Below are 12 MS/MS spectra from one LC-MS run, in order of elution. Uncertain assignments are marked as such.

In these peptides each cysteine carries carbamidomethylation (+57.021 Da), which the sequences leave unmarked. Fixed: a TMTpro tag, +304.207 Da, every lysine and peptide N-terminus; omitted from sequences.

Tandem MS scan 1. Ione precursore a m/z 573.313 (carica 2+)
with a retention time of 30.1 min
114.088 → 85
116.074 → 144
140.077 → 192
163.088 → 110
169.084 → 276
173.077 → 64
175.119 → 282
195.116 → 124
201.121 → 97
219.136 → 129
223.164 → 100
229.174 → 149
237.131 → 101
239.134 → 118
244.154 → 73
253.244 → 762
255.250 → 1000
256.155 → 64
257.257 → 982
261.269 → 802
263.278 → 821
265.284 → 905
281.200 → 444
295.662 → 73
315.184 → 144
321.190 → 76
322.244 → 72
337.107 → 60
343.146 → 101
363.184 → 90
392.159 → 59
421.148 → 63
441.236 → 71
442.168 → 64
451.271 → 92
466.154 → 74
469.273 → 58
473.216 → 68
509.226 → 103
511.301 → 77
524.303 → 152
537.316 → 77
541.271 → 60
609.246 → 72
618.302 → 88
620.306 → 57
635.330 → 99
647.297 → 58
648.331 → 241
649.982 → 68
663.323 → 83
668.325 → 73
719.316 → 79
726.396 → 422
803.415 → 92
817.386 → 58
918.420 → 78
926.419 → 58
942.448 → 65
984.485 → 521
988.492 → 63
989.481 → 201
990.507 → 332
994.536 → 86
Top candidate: DSQPAAPR
Est. probability: 0.90
Mods: only the fixed ones
Precursor neutral mass: 1144.611 Da
Order not shown by the fragments: S2-Q3, P4-A5, A6-P7
Annotation: 175.119 y1 | 256.155 y5²⁺ | 511.301 y5 | 618.302 b3-NH3 | 635.330 b3 | 726.396 y7 | 803.415 b5

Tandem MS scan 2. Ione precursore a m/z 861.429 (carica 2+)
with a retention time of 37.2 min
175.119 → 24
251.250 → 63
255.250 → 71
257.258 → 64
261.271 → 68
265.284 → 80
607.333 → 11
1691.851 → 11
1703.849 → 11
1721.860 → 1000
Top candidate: QSSPATSPTPSSDR
Est. probability: 0.60
Precursor neutral mass: 1720.843 Da
Annotation: 175.119 y1 | 607.333 b3 | 1721.860 parent

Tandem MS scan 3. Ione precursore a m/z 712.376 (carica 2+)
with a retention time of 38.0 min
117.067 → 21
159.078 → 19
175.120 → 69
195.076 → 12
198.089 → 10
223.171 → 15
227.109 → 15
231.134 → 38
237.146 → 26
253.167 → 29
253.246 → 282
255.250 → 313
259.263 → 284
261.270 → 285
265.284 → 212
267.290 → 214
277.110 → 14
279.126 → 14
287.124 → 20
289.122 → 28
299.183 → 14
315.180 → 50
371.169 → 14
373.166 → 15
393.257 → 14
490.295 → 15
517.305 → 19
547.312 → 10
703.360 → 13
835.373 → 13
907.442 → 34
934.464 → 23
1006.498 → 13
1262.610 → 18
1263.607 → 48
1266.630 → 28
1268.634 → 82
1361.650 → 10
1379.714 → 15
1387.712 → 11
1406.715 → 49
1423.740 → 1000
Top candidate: NAGSGSETQLR
Est. probability: 0.90
Mods: only the fixed ones
Precursor neutral mass: 1422.737 Da
Order not shown by the fragments: N1-A2, S4-E7, T8-L10
Annotation: 175.120 y1 | 490.295 b2 | 517.305 y4 | 547.312 b3 | 703.360 parent-H2O²⁺ | 907.442 b7 | 934.464 y9 | 1423.740 parent

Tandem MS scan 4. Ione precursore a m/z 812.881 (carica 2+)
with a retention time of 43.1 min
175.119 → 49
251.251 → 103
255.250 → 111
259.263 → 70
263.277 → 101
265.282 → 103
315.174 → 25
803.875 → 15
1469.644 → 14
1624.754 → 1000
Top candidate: GSPMESGSNPSDR
Est. probability: 0.60
Precursor neutral mass: 1623.747 Da
Annotation: 175.119 y1 | 803.875 parent-H2O²⁺ | 1624.754 parent

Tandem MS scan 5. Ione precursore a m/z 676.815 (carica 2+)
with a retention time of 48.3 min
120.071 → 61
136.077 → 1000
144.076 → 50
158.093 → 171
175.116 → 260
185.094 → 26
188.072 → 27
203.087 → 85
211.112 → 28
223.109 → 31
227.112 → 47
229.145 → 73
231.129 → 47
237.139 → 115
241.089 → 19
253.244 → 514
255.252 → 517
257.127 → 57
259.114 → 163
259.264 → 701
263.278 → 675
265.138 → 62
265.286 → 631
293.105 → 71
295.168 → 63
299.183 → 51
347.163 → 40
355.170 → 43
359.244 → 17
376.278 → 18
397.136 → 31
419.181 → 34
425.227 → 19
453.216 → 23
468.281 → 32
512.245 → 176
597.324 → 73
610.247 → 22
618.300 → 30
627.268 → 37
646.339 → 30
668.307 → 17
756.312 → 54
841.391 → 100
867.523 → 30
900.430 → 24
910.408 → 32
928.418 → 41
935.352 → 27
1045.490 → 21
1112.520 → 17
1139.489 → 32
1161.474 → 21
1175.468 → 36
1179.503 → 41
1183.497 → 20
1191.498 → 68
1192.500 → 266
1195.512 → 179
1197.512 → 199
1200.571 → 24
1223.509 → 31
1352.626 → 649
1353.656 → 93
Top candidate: YEEDSYSR
Est. probability: 0.99
Mods: only the fixed ones
Precursor neutral mass: 1351.615 Da
Order not shown by the fragments: Y6-S7
Annotation: 136.077 immonium Y | 158.093 y1-NH3 | 175.116 y1 | 468.281 b1 | 512.245 y4 | 597.324 b2 | 610.247 y5-NH3 | 627.268 y5 | 668.307 parent-NH3²⁺ | 756.312 y6 | 841.391 b4 | 900.430 a5 | 910.408 b5-H2O | 928.418 b5 | 1352.626 parent

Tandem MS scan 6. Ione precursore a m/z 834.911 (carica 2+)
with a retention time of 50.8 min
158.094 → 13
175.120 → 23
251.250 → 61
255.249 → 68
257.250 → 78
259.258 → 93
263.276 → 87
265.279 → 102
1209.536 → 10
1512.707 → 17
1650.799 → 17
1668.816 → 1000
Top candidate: TCEQEQEVVSR
Est. probability: 0.60
Precursor neutral mass: 1667.807 Da
Annotation: 158.094 y1-NH3 | 175.120 y1 | 1209.536 b7 | 1668.816 parent

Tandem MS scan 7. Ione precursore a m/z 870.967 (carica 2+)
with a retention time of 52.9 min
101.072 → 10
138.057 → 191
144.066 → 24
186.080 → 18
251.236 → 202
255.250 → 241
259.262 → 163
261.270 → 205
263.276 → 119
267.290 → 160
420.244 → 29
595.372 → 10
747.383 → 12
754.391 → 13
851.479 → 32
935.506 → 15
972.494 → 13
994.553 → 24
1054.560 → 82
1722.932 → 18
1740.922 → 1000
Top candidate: DPETPQSSGSK
Est. probability: 0.90
Mods: only the fixed ones
From protein: Cell division cycle associated 3 (Cdca3, G3GUP6)
Protein's organism: Cricetulus griseus
Precursor neutral mass: 1739.919 Da
Order not shown by the fragments: P2-T4, P5-Q6, G9-K11
Annotation: 101.072 immonium Q | 420.244 b1 | 595.372 y3 | 747.383 b4 | 972.494 b6 | 994.553 y7 | 1740.922 parent

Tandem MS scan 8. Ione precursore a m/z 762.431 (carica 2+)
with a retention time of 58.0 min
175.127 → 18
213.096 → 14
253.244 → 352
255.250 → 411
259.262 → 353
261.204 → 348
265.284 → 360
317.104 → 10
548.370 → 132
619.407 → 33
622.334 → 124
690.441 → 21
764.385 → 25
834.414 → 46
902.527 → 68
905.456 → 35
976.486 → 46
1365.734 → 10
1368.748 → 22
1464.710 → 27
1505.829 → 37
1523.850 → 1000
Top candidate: TTDPDAAPK
Est. probability: 0.90
Mods: only the fixed ones
Precursor neutral mass: 1522.847 Da
Order not shown by the fragments: T1-D3, P4-D5, P8-K9
Annotation: 548.370 y2 | 619.407 y3 | 622.334 b3 | 690.441 y4 | 834.414 b5 | 902.527 y6 | 905.456 b6 | 976.486 b7 | 1523.850 parent

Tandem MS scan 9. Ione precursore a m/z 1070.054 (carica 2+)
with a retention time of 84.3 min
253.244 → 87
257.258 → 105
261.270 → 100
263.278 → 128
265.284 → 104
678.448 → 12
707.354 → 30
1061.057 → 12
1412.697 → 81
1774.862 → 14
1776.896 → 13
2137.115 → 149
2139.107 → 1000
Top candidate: EASDPQAEDVDGGLK
Est. probability: 0.60
Precursor neutral mass: 2138.093 Da
Annotation: 678.448 y4 | 707.354 b4 | 1061.057 parent-H2O²⁺ | 2139.107 parent

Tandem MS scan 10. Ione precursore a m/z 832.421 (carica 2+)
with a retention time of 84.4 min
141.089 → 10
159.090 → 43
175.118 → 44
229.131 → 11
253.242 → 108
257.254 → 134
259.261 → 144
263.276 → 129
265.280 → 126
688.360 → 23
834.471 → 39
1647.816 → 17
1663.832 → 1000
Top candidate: QQGGWDAEELAR
Est. probability: 0.60
Precursor neutral mass: 1662.827 Da
Annotation: 159.090 immonium W | 175.118 y1 | 229.131 y2-NH3 | 688.360 y6 | 1663.832 parent

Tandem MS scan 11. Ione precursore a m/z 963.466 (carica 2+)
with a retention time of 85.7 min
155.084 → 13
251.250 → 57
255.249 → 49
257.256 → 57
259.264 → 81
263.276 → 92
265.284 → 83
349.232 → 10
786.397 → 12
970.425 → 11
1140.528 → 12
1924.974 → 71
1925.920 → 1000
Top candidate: EYEEDAVPGVTPCR
Est. probability: 0.60
Precursor neutral mass: 1924.917 Da
Annotation: 786.397 y7 | 970.425 b5 | 1140.528 b7 | 1925.920 parent

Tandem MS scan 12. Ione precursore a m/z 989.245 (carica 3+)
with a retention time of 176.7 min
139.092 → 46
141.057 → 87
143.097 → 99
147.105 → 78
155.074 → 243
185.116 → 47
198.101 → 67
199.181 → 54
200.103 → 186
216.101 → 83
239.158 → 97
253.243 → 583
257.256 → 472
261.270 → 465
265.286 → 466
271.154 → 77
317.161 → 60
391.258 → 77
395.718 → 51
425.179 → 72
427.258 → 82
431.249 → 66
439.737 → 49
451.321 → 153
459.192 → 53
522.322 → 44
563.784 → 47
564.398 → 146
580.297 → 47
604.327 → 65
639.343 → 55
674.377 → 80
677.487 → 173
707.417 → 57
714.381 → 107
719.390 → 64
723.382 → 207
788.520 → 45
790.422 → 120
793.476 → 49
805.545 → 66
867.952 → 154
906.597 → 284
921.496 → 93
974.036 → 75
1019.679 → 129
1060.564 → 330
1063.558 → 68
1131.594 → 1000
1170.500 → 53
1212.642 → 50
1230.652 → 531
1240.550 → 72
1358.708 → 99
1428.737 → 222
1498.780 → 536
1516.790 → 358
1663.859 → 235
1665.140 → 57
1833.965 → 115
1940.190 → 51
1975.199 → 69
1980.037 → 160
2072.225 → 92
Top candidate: VEADAAQAAVQSAFAVLLTQLIK
Est. probability: 0.99
Mods: only the fixed ones
Precursor neutral mass: 2964.713 Da
Order not shown by the fragments: V1-D4, A6-A8, S12-A13, A15-V16
Annotation: 200.103 int. AQ | 451.321 y1 | 564.398 y2 | 677.487 y3 | 719.390 b4 | 788.520 y4-NH3 | 790.422 b5 | 805.545 y4 | 906.597 y5 | 1019.679 y6 | 1060.564 b8 | 1131.594 b9 | 1212.642 b10-H2O | 1230.652 b10 | 1358.708 b11 | 1428.737 b12-NH3 | 1498.780 b13-H2O | 1516.790 b13 | 1663.859 b14 | 1833.965 b16

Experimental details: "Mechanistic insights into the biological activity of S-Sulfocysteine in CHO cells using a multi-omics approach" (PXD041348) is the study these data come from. The sample originates from Cricetulus griseus. Proteins were proteolysed with trypsin. Tandem mass spectra were obtained on timsTOF Pro.